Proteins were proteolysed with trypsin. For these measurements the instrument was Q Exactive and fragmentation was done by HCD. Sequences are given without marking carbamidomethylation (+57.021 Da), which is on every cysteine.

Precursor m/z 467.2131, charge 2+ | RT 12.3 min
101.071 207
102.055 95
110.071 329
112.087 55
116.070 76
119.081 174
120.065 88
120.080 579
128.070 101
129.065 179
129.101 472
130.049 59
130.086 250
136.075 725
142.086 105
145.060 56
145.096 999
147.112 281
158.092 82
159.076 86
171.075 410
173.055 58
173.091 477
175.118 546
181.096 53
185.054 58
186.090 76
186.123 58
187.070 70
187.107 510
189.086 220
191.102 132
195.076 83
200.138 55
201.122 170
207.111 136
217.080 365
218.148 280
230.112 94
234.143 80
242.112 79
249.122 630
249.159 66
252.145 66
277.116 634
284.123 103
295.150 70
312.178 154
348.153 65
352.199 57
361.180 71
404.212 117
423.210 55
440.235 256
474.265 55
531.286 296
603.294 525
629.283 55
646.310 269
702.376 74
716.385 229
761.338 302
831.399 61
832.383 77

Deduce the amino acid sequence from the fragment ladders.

Converting the precursor at m/z 467.2131 (2+) to neutral mass gives 932.412 Da.

Start at 19.018 (water plus a proton) and follow the y series from the C-terminus:
y1 175.118: +156.100 = R
y? 361.180: +186.062 = a gap (could be W, or A + D, or E + G, in either order)
y? 474.265: +113.085 = L/I
y? 531.286: +57.021 = G
y? 646.310: +115.024 = a gap consistent with D
y? 761.338: +115.028 = D
y? 832.383: +71.045 = A
From the final y ion to the whole peptide (MH+): 101.04 = T

Combined: TAD[115.024]GL[186.062]R. These steps give only the mass of each gap. I and L are not distinguished.

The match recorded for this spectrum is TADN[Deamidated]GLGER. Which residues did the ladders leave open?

The gap of 115.024 is N[Deamidated], calculated 115.027.
The gap of 186.062 is GE, calculated 186.064.
The whole peptide comes to 932.420 Da, against 932.412 measured.

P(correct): 99%
Ion assignments: E immonium 102.06; R-NH3 immonium 112.09; a(2) 145.10; y(1)-NH3 158.09; b(2) 173.09; y(1) 175.12; y(3) 361.18; y(4) 474.27; y(5) 531.29; y(6)-NH3 629.28; y(6) 646.31; y(7) 761.34; y(8) 832.38